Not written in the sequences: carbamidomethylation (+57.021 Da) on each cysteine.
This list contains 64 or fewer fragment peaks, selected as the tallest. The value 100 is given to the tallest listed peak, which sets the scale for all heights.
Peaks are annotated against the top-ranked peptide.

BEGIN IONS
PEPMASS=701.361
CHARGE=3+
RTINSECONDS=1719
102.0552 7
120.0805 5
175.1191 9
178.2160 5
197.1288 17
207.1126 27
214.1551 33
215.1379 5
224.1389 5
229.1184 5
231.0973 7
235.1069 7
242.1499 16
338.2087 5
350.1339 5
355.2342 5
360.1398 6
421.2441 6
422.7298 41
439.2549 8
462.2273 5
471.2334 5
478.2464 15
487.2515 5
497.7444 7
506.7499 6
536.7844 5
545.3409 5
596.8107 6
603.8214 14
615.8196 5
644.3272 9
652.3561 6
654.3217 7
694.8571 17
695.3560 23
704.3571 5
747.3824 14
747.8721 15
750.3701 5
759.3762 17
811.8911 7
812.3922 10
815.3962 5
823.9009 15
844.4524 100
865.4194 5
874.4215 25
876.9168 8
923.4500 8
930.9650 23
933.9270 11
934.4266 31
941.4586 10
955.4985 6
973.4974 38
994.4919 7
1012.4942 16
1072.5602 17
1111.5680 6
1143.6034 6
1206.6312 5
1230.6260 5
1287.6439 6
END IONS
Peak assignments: 102.0552 -> immonium E | 175.1191 -> y1 | 197.1288 -> IT-H2O internal | 214.1551 -> a2 | 215.1379 -> IT internal | 224.1389 -> b2-H2O | 229.1184 -> VE internal | 231.0973 -> TE internal | 242.1499 -> b2 | 338.2087 -> b3-NH3 | 355.2342 -> b3 | 360.1398 -> TEE internal | 422.7298 -> y7++ | 439.2549 -> b4-NH3 | 478.2464 -> y8-H2O++ | 487.2515 -> y8++ | 536.7844 -> y9++ | 545.3409 -> y4 | 615.8196 -> y11++ | 644.3272 -> y12++ | 694.8571 -> y13++ | 695.3560 -> parent-H2O+++ | 750.3701 -> y14-H2O++ | 759.3762 -> y14++ | 823.9009 -> y15++ | 844.4524 -> y7 | 865.4194 -> y16-H2O++ | 874.4215 -> y16++ | 930.9650 -> y17++ | 941.4586 -> b9-H2O | 973.4974 -> y8 | 1012.4942 -> b10-H2O | 1072.5602 -> y9 | 1111.5680 -> b11-H2O | 1143.6034 -> y10 | 1230.6260 -> y11 | 1287.6439 -> y12
Putative peptide: QIITEETGSAVEPSDEIKR [0.99]
Chemical formula: C88H148N24O35
Explained intensity: 69%
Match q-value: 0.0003

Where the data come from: Synthetic tryptic peptides representing human proteins were made in pools of about 1,000 peptides and measured by LC-MS/MS. Runs differ by peptide pool and by fragmentation method (HCD, CID, ETD, EThCD), to build a spectral library for deep-learning spectrum prediction. The sample: run type: standard; material: synthetic tryptic peptide pool. Spectra from Orbitrap Fusion ETD, fragmentation method HCD. Material: synthetic peptides.